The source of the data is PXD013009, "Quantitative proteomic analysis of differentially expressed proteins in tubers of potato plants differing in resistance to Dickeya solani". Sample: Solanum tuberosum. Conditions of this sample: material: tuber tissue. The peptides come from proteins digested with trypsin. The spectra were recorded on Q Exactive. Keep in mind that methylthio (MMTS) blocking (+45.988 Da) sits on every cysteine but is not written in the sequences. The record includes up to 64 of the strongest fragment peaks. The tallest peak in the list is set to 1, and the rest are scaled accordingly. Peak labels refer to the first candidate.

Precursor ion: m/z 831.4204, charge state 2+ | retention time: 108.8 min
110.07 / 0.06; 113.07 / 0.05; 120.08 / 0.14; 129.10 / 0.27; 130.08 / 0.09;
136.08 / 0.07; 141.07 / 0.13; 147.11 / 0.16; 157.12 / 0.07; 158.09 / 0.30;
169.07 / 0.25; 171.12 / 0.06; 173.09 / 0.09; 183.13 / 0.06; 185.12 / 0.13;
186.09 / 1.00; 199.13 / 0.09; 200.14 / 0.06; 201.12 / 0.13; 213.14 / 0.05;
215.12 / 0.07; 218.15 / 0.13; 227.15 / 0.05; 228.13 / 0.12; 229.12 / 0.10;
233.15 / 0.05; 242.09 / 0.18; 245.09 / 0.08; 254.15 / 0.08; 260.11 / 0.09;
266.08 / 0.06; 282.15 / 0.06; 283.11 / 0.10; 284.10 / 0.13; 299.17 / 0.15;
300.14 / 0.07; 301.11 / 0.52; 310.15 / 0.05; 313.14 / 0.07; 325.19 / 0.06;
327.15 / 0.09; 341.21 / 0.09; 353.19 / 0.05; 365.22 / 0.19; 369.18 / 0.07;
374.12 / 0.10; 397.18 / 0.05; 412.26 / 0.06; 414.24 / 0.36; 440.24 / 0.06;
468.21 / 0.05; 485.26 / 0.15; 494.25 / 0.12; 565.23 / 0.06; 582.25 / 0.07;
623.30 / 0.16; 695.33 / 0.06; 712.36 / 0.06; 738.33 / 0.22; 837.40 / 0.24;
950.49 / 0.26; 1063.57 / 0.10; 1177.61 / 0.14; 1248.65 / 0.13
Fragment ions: y1 (147.11); y2 (218.15); y3 (365.22); y5 (623.30); y6 (738.33); y7 (837.40); y8 (950.49); y9 (1063.57); y10 (1177.61); y11 (1248.65); b2 (186.09); b3 (301.11); b7 (712.36); y1-H2O (129.10); y2-H2O (200.14); y2-NH3 (201.12); b5-NH3 (468.21); b6-NH3 (582.25); b7-NH3 (695.33); a2 (158.09); int(NL) (228.13); int(LAN) (299.17); int(LANL) (412.26); imm F (120.08)
Peptide candidates:
* NADLANLLVDEEFAK [99%]
Modifications: none
Matched intensity: 56%
Protein: 6-phosphogluconate dehydrogenase, decarboxylating (KY290_023927, A0ABQ7UP92)
Position in protein: 391-405
Taxon: Solanum tuberosum
Order not fixed by the main ion series: N1-A2